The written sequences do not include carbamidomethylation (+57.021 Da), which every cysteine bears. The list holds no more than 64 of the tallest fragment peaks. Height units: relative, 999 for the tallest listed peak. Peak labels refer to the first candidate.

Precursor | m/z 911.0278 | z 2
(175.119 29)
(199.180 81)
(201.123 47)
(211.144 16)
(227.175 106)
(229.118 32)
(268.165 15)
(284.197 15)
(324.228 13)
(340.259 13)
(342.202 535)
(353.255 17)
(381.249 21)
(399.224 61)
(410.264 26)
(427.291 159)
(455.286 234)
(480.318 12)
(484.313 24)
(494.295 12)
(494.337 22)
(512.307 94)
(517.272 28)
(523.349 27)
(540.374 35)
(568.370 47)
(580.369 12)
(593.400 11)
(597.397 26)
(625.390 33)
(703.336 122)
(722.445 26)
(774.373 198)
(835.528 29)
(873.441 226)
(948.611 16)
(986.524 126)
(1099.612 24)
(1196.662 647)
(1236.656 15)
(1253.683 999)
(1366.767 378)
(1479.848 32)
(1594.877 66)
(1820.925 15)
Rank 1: unidentified
Measured neutral mass: 1820.041 Da

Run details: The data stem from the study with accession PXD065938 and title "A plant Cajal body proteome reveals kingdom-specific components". Taxonomy: Nicotiana benthamiana. Cleavage enzyme: trypsin. Note that fragments of known charge are reported as if singly charged.